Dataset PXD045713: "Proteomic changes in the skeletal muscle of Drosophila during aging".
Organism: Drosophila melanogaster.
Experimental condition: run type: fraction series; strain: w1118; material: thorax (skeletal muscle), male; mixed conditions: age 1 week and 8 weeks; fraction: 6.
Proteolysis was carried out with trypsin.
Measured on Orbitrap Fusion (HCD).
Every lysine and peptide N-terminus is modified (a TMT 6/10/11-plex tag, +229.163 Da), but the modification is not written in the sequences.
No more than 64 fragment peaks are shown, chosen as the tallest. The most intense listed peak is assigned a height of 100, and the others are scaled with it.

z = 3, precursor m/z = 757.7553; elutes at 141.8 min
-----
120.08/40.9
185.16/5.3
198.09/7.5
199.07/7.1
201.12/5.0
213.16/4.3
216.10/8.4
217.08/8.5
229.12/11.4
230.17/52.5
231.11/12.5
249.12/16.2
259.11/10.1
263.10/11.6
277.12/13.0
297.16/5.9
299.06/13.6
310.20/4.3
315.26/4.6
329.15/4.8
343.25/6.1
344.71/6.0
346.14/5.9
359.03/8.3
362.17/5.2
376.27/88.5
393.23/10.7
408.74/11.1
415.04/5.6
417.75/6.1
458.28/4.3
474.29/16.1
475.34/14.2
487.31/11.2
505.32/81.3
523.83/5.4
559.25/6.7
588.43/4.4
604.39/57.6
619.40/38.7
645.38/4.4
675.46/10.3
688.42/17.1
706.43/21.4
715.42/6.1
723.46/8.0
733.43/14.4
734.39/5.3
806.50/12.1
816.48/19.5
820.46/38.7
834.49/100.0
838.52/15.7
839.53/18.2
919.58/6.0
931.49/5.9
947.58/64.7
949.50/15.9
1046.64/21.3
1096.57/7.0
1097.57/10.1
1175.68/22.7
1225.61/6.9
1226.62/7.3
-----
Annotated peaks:
- 376.27: y1 +K
- 505.32: y2 +E
- 604.39: y3 +V
- 733.43: y4 +E
- 820.46: y5 +S
- 949.50: y6 +E
- 1096.57: y7 +F
- 1225.61: y8 +E
- 393.23: b1 +Y
- 619.40: b3 +LL
- 706.43: b4 +S
- 834.49: b5 +Q
- 947.58: b6 +L
- 1046.64: b7 +V
- 1175.68: b8 +E
- 487.31: y2-H2O
- 715.42: y4-H2O
- 931.49: y6-H2O
- 688.42: b4-H2O
- 816.48: b5-H2O
- 806.50: a5
- 919.58: a6
- 185.16: int. LV-CO
- 198.09: int. SQ-H2O
- 199.07: int. ES-H2O
- 201.12: int. LS
- 213.16: int. LV
- 216.10: int. SQ
- 217.08: int. ES
- 229.12: int. VE
- 249.12: int. EF-CO
- 259.11: int. EF-H2O
- 277.12: int. EF
- 120.08: immonium F
- 230.17: whole tag
- 1226.62: y8+i
Ranking:
  YLLSQLVEFESEVEK [99%]
Modifications: only the fixed ones
Theoretical neutral mass: 2270.2452 Da
Error: -0.5 ppm
Intensity explained: 79%
Backbone bonds with an ion: 13 of 14
Neutral mass: 2270.244 Da